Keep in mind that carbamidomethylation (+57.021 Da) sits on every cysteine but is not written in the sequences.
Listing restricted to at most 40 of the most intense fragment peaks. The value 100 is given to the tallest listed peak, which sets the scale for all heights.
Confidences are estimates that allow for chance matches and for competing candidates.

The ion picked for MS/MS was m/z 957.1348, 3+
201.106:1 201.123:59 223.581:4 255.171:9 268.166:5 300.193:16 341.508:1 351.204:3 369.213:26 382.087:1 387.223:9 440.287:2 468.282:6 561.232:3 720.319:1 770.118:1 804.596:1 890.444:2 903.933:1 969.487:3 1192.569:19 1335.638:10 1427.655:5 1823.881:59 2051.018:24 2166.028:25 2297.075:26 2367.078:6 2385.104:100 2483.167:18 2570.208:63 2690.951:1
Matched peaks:
- 890.44: y8+
- 1427.66: y12+
- 1823.88: y15+ +PLW
- 2051.02: y17+ +NI
- 2166.03: y18+ +D
- 2297.08: y19+ +M
- 1192.57: y20++ +S
- 2483.17: y21+ +V
- 2570.21: y22+ +S
- 201.12: b2+ +SL
- 300.19: b3+ +V
- 387.22: b4+ +S
- 903.93: y15-NH3++
- 2367.08: y20-NH3+
- 369.21: b4-H2O+
- 468.28: b5-H2O+
Potential peptides: {"SLVSVSMDNIPLWHERDLSNSANER": "highly likely, 90%"}
Mass error: +0.0 ppm | Share of listed intensity explained: 71% | Bonds covered: 10 of 24 | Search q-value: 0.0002 | From protein: Adenylosuccinate lyase (purB, A0A060HRD3) | Order not shown by the fragments: S1-L2, N9-I10, P11-W13, H14-D17, L18-R25

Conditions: The sample originates from Nitrososphaera viennensis EN76. Experimental condition: strain: EN76; material: cells; treatment: copper limitation (TETA chelator); time: 13 days; extract: TRIzol protein extract. The peptides come from proteins digested with trypsin. Note that the instrument was Q Exactive Plus. Processing: isotope clusters collapsed and converted to charge 1; other peaks left as measured.